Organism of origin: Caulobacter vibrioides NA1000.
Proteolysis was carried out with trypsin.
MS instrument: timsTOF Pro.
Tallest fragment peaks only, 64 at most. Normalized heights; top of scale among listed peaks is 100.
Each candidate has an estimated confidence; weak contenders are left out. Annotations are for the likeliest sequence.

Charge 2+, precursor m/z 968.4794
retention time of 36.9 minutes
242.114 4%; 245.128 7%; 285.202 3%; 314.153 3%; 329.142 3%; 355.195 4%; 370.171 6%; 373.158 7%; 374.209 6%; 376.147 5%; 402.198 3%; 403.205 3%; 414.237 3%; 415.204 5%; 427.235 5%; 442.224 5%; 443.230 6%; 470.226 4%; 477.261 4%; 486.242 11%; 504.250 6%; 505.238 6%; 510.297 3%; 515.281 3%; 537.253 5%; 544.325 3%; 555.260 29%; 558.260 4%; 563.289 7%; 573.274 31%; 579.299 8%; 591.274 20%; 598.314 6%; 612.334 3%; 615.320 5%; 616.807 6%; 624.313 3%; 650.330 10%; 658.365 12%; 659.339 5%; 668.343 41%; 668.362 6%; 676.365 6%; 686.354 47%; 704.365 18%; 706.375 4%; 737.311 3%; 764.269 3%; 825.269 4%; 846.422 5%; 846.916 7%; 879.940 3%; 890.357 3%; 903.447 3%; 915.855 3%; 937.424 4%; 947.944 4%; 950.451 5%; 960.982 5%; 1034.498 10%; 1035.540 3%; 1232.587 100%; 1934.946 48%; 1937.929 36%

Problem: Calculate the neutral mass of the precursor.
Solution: 1934.944 Da. Working: subtract the proton mass 1.00728 from the m/z, then multiply by 2.

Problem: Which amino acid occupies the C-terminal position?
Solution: That is arginine (R).

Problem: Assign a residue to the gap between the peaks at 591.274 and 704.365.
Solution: They sit 113.091 apart, and that matches leucine or isoleucine (L/I) (residue mass 113.084).

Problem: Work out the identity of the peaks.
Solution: 374.209 [y3+]; 544.325 [y5+]; 659.339 [y6+]; 937.424 [y8+]; 1034.498 [y9+]; 1232.587 [y11+]; 616.807 [y11++]; 846.422 [y16++]; 245.128 [b2+]; 504.250 [b5+]; 591.274 [b6+]; 704.365 [b7+]; 314.153 [b3-H2O+]; 415.204 [b4-H2O+]; 486.242 [b5-H2O+]; 573.274 [b6-H2O+]; 686.354 [b7-H2O+]; 563.289 [a6+]; 676.365 [a7+]; 376.147 [int(PYD)]

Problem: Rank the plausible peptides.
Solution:
  MISTASIPTPYDDAVQAR, near certain, 99%

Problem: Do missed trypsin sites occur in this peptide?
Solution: No, none.

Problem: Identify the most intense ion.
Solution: Ion y11+ is the peak at m/z 1232.587: the last 11 residues (PTPYDDAVQAR), charge 1+.

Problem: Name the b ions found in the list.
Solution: b2, b5, b6 and b7.

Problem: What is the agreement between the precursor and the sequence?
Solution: The calculated m/z comes out at 968.4777, for an error of +1.8 ppm.